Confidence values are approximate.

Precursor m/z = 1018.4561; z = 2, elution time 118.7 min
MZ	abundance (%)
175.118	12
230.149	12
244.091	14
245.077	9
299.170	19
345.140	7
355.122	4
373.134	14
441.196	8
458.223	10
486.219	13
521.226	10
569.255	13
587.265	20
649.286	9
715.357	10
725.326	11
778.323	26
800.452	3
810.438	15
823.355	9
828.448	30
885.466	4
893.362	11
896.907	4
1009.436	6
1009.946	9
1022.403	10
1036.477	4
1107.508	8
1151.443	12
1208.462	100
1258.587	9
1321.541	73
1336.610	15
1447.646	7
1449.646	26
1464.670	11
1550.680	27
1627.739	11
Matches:
#1 AGDELTKLGEEDEQGWCR	very high, 99%
Mods: none
Share of listed intensity explained: 85%
Backbone bonds with an ion: 13 of 17
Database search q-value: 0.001
What each peak is: 175.118 y1 | 521.226 y4 | 649.286 y5 | 778.323 y6 | 893.362 y7 | 1022.403 y8 | 1151.443 y9 | 1208.462 y10 | 1321.541 y11 | 1449.646 y12 | 725.326 y12(2+) | 1550.680 y13 | 896.907 y15(2+) | 244.091 b3 | 373.134 b4 | 486.219 b5 | 587.265 b6 | 715.357 b7 | 828.448 b8 | 885.466 b9 | 1258.587 b12 | 355.122 b4-H2O | 569.255 b6-H2O | 810.438 b8-H2O | 345.140 a4 | 458.223 a5 | 800.452 a8 | 1009.436 parent-H2O(2+) | 1009.946 parent-NH3(2+) | 230.149 TK internal | 245.077 DE internal

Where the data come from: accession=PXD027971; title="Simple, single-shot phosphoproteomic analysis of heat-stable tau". The study's record names Macaca mulatta and Rattus norvegicus. Sample details: material: dorsolateral prefrontal cortex; time: 28.6 years of age; age group: aged; extract: heat-stable fraction, total lysate (unenriched). Enzymatic digestion was performed using trypsin. Analysis was carried out on Q Exactive.